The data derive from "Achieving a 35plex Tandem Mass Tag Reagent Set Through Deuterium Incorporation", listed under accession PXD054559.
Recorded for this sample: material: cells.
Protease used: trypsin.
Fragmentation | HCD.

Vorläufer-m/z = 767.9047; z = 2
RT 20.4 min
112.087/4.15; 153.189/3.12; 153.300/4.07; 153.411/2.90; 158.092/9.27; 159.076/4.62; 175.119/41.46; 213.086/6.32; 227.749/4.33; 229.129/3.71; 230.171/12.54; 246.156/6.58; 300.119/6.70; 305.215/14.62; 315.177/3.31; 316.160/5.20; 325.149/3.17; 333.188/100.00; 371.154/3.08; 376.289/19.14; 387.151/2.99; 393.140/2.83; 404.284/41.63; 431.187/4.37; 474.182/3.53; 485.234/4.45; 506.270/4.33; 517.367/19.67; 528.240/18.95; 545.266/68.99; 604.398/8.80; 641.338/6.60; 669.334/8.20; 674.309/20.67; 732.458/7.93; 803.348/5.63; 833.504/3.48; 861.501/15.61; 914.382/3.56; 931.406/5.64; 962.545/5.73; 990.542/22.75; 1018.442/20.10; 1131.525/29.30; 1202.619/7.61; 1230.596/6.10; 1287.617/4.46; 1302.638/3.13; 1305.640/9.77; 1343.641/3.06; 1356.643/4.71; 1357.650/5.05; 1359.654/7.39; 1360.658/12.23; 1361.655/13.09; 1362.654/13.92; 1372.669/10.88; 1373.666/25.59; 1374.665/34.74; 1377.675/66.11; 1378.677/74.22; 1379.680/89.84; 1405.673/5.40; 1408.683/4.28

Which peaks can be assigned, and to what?
112.087 imm(R-NH3), 158.092 y1-NH3, 159.076 SA internal, 175.119 y1, 213.086 PD internal, 229.129 y2-NH3, 246.156 y2, 300.119 PDS internal, 305.215 cleaved tag, 315.177 y3-H2O, 316.160 y3-NH3, 333.188 y3, 371.154 PDSA internal, 376.289 a1, 387.151 QEE internal, 404.284 b1, 431.187 y4-NH3, 474.182 SQEE internal, 517.367 b2, 528.240 y5-NH3, 545.266 y5, 604.398 b3, 674.309 y6, 732.458 b4, 803.348 y7, 833.504 a5, 861.501 b5, 914.382 y8-NH3, 931.406 y8, 962.545 a6, 990.542 b6, 1018.442 y9, 1131.525 y10, 1202.619 b8

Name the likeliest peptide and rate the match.
1. [TMTpro]-VLSQEEPDSAR	0.99